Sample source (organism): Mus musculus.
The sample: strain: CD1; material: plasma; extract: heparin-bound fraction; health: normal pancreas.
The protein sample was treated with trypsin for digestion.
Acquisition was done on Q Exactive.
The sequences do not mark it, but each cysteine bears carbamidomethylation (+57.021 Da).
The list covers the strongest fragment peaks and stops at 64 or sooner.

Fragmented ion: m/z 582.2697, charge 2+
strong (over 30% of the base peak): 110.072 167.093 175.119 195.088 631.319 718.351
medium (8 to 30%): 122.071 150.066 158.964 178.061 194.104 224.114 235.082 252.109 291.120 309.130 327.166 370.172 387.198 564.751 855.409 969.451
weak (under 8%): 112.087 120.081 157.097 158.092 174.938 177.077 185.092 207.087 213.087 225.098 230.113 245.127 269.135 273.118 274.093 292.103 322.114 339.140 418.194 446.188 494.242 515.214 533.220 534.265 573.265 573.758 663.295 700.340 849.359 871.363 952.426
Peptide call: GHNHSPFPDR
Probability correct: 0.99
Modifications: none; Elemental formula: C50H70N18O15; Calculated mass: 1162.5268 Da; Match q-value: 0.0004; Observed mass: 1162.525 Da; Stretches of unproven order: G1-H2, P8-D9
Ions assigned: 110.072 imm(H); 112.087 imm(R-NH3); 120.081 imm(F); 157.097 int. SP-CO; 158.092 y1-NH3; 167.093 a2; 175.119 y1; 177.077 b2-H2O; 185.092 int. SP; 195.088 b2; 207.087 int. HS-H2O; 213.087 int. PD; 224.114 int. HN-CO; 225.098 int. HS; 245.127 int. PF; 252.109 int. HN; 273.118 y2-NH3; 291.120 b3-H2O; 292.103 b3-NH3; 309.130 b3; 339.140 int. NHS; 370.172 y3-NH3; 387.198 y3; 418.194 a4; 446.188 b4; 515.214 b5-H2O; 533.220 b5; 534.265 y4; 573.265 precursor-H2O(2+); 573.758 precursor-NH3(2+); 631.319 y5; 700.340 y6-H2O; 718.351 y6; 855.409 y7; 952.426 y8-NH3; 969.451 y8